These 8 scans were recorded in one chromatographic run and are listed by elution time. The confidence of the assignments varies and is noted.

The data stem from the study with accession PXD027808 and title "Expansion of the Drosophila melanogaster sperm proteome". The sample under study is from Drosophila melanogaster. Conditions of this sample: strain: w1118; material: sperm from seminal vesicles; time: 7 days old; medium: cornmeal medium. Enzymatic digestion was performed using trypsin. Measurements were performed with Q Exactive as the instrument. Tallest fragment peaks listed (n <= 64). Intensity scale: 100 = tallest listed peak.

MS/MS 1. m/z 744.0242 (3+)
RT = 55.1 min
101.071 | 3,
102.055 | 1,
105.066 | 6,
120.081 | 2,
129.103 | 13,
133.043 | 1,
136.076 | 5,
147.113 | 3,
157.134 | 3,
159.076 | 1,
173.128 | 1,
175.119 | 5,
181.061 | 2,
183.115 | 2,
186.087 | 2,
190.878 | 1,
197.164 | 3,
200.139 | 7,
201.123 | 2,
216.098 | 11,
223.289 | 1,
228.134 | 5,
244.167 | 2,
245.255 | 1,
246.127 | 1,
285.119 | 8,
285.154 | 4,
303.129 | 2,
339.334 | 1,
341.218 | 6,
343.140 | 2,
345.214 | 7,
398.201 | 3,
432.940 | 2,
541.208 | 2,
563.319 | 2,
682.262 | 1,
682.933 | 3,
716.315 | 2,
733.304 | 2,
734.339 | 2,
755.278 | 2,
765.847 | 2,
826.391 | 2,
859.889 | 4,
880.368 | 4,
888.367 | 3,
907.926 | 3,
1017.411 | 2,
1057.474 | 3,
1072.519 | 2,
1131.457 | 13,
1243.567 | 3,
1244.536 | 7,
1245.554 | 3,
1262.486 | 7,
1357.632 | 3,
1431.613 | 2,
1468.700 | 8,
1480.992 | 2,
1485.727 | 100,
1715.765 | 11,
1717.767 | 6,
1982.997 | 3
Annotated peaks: 147.113 is y1 +K, 345.214 is y3 +PT, 826.391 is y7, 1057.474 is y9 +C[+57.0215]A, 1431.613 is y12 +TC[+57.0215]L, 716.315 is y12++, 765.847 is y13++ +V, 1715.765 is y15 +GQ, 907.926 is y16++ +V, 216.098 is b2 +SQ, 303.129 is b3 +S, 129.103 is y1-H2O, 228.134 is y4-H2O++, 285.119 is b3-H2O, 398.201 is b4-H2O, 101.071 is immonium Q, 102.055 is immonium E, 133.043 is immonium C(cam)
First choice: SQSIVGQVTC[+57.0215]LC[+57.0215]ASEHQPTK
Estimated probability: 0.99

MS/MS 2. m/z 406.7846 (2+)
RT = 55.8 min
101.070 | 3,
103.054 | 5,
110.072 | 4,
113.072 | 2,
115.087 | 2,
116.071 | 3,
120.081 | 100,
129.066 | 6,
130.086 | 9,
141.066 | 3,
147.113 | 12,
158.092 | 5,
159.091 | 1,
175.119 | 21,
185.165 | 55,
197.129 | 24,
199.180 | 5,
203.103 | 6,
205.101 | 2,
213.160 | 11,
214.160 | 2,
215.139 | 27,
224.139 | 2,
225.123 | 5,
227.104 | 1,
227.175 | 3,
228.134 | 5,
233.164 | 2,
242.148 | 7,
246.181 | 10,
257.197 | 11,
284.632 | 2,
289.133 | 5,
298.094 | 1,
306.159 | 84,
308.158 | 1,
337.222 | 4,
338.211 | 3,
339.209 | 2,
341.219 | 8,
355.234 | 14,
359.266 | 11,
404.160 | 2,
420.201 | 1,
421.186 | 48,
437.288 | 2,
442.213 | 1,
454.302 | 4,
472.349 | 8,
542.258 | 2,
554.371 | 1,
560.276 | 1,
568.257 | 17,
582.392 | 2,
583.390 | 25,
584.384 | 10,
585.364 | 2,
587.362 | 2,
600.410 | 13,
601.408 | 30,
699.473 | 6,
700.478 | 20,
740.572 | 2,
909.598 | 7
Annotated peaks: 147.113 is y1 +K, 246.181 is y2 +V, 359.266 is y3 +L, 472.349 is y4 +L, 699.473 is y6 +IN, 227.175 is b2 +II, 341.219 is b3 +N, 454.302 is b4 +L, 130.086 is y1-NH3, 199.180 is a2
First choice: IINLLVK
Estimated probability: 0.45
Runners-up: IINILVK - 0.45
The sequence fits with Ile and with Leu.

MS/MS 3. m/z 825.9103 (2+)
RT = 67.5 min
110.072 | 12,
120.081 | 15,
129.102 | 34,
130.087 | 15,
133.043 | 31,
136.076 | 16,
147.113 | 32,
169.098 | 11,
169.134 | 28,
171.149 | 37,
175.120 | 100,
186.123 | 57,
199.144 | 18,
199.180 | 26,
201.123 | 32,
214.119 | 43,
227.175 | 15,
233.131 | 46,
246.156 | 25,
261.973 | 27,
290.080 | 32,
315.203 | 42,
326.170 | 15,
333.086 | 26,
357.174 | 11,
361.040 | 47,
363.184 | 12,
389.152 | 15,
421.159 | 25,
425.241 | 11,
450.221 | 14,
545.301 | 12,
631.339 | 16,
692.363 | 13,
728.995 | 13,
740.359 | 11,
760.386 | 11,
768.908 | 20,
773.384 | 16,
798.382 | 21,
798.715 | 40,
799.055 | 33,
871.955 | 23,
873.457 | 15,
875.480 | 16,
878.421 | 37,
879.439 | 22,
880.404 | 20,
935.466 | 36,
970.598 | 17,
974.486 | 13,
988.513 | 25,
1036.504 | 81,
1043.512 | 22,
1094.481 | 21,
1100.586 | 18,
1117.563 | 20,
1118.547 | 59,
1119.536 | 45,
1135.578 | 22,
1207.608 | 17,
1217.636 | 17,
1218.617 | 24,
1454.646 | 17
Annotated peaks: 175.120 is y1 +R, 545.301 is y4 +QEI, 692.363 is y5 +F, 935.466 is y7 +NE, 1036.504 is y8 +T, 1135.578 is y9 +V, 227.175 is b2 +II, 1117.563 is y9-H2O, 1118.547 is y9-NH3, 199.180 is a2, 389.152 is C[+57.0215]EV internal, 120.081 is immonium F, 133.043 is immonium C(cam)
First choice: IIC[+57.0215]EVTNEFQEIR
Estimated probability: 0.99

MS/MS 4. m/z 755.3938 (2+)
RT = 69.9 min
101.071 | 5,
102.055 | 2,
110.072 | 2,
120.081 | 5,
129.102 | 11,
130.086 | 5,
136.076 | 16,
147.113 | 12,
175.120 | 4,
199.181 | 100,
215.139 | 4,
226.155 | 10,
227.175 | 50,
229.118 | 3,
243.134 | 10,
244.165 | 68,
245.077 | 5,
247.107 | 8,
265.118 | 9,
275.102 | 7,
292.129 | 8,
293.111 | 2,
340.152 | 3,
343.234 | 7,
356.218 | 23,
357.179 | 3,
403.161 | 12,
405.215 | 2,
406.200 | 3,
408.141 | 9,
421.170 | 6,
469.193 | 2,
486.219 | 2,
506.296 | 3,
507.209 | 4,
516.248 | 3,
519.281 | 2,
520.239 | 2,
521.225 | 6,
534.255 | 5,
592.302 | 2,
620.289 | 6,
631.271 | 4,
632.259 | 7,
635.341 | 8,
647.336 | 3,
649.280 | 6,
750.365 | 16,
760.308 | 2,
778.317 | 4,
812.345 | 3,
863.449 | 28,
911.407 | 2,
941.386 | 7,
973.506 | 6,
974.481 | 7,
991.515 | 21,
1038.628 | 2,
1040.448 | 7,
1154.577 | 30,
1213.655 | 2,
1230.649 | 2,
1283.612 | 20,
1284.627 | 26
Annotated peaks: 147.113 is y1 +K, 244.165 is y2 +P, 343.234 is y3 +V, 506.296 is y4 +Y, 635.341 is y5 +E, 750.365 is y6 +D, 863.449 is y7 +L, 991.515 is y8 +Q, 1154.577 is y9 +Y, 1283.612 is y10 +E, 227.175 is b2 +II, 356.218 is b3 +E, 519.281 is b4 +Y, 647.336 is b5 +Q, 129.102 is y1-H2O, 130.086 is y1-NH3, 226.155 is y2-H2O, 973.506 is y8-H2O, 974.481 is y8-NH3, 199.181 is a2, 215.139 is IE-CO internal, 229.118 is LD internal, 243.134 is IE internal, 245.077 is DE internal, 265.118 is EY-CO internal, 275.102 is EY-H2O internal, 292.129 is YQ internal, 293.111 is EY internal, 357.179 is QLD internal, 403.161 is EYQ-H2O internal, 405.215 is YQL internal, 406.200 is IEY internal, 408.141 is DEY internal, 421.170 is EYQ internal, 486.219 is QLDE internal, 507.209 is DEYV internal, 520.239 is YQLD internal, 521.225 is LDEY internal, 534.255 is IEYQ internal, 101.071 is immonium Q, 102.055 is immonium E, 136.076 is immonium Y
First choice: IIEYQLDEYVPK
Estimated probability: 0.99

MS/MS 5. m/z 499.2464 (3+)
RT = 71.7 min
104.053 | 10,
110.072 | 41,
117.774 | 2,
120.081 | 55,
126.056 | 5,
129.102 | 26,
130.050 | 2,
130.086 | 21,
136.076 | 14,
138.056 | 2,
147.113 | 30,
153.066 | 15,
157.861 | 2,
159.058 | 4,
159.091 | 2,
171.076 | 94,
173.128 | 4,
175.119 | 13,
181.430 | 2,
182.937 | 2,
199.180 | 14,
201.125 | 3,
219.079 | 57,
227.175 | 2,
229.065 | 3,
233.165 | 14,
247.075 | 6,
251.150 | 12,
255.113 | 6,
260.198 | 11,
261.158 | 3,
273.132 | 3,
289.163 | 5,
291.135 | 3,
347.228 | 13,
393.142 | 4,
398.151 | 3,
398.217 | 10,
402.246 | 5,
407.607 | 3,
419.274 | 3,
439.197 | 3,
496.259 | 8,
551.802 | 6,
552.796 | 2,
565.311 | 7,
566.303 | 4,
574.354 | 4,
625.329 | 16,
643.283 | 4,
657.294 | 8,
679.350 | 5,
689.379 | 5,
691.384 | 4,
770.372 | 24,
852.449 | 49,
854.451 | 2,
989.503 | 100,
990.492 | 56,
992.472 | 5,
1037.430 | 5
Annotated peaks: 147.113 is y1 +K, 260.198 is y2 +L, 347.228 is y3 +S, 574.354 is y5 +NI, 689.379 is y6 +D, 852.449 is y7 +Y, 989.503 is y8 +H, 551.802 is y9++ +L, 625.329 is y10++ +F, 247.075 is b2 +DM, 129.102 is y1-H2O, 130.086 is y1-NH3, 229.065 is b2-H2O, 219.079 is a2, 173.128 is IS-CO internal, 201.125 is IS internal, 233.165 is FL-CO internal, 251.150 is LH internal, 261.158 is FL internal, 393.142 is YDN internal, 398.217 is FLH internal, 104.053 is immonium M, 110.072 is immonium H, 120.081 is immonium F, 136.076 is immonium Y
First choice: DMFLHYDNISLK
Estimated probability: 0.99

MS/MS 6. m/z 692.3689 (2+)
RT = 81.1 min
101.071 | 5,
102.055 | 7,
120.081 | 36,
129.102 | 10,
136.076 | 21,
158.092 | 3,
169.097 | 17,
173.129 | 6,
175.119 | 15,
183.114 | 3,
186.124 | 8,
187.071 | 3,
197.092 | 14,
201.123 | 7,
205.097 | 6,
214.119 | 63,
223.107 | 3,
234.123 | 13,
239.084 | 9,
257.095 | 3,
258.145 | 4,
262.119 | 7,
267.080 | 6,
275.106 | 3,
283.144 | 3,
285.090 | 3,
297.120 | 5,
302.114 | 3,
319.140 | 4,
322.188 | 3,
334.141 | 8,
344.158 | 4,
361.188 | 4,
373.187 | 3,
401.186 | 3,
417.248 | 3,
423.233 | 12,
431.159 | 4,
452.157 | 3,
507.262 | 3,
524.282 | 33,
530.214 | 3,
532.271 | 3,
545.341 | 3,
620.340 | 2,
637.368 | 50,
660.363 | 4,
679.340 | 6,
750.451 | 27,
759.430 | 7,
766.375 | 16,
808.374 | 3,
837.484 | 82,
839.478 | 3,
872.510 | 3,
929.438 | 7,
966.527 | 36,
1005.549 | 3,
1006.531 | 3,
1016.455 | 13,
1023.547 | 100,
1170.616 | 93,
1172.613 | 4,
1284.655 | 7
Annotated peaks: 175.119 is y1 +R, 322.188 is y2 +F, 423.233 is y3 +T, 524.282 is y4 +T, 637.368 is y5 +L, 750.451 is y6 +L, 837.484 is y7 +S, 966.527 is y8 +E, 1023.547 is y9 +G, 1170.616 is y10 +F, 1284.655 is y11 +N, 214.119 is b2 +VN, 361.188 is b3 +F, 158.092 is y1-NH3, 507.262 is y4-NH3, 620.340 is y5-NH3, 197.092 is b2-NH3, 344.158 is b3-NH3, 401.186 is b4-NH3, 186.124 is a2, 173.129 is SL-CO internal, 183.114 is SL-H2O internal, 187.071 is GE internal, 201.123 is SL internal, 205.097 is FG internal, 234.123 is NF-CO internal, 262.119 is NF internal, 319.140 is NFG internal, 334.141 is FGE internal, 102.055 is immonium E, 120.081 is immonium F
First choice: VNFGESLLTTFR
Estimated probability: 0.99

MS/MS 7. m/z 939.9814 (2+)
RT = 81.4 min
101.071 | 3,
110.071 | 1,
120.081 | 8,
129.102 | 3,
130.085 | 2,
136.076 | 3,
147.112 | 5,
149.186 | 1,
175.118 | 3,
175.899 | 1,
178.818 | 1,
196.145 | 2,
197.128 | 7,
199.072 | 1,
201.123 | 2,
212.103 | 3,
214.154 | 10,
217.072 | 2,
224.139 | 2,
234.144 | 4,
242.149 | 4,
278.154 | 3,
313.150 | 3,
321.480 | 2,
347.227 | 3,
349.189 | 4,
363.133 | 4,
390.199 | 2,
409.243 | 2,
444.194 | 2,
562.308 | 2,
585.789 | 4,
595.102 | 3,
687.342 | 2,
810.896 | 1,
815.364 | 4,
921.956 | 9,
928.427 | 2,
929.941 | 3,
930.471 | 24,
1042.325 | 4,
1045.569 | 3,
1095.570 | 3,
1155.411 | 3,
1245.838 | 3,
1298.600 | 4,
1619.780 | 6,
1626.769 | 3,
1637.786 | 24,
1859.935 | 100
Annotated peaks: 147.112 is y1 +K, 278.154 is y2 +M, 349.189 is y3 +A, 1095.570 is y9, 242.149 is b2 +QL, 129.102 is y1-H2O, 130.085 is y1-NH3, 1619.780 is y14-H2O, 810.896 is y14-NH3++, 224.139 is b2-H2O, 101.071 is a1, 214.154 is a2, 313.150 is PNT internal, 136.076 is immonium Y
First choice: QLPNTTEEEIVYLAMK
Estimated probability: 0.90

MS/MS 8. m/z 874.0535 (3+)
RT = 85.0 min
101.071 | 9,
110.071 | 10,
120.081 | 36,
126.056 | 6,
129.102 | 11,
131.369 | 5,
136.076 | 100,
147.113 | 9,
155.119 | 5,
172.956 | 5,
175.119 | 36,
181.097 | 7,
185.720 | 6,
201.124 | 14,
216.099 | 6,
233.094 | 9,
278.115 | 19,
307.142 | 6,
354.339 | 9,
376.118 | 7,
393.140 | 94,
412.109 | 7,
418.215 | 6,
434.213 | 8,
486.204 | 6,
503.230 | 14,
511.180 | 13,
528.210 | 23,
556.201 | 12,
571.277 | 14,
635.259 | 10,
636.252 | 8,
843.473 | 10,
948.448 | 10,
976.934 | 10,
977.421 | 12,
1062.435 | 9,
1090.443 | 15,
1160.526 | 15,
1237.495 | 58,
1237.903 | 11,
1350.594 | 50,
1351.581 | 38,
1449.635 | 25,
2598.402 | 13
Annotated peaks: 175.119 is y1 +R, 434.213 is y3 +VC[+57.0215], 571.277 is y4 +H, 1090.443 is y9, 1237.495 is y10 +F, 1350.594 is y11 +L, 1449.635 is y12 +V, 278.115 is b2 +YN, 393.140 is b3 +D, 556.201 is b4 +Y, 376.118 is b3-NH3, 528.210 is a4, 110.071 is immonium H, 120.081 is immonium F, 136.076 is immonium Y
First choice: YNDYIGAM[+15.9949]NLVLFDDAMSHVC[+57.0215]R
Estimated probability: 0.90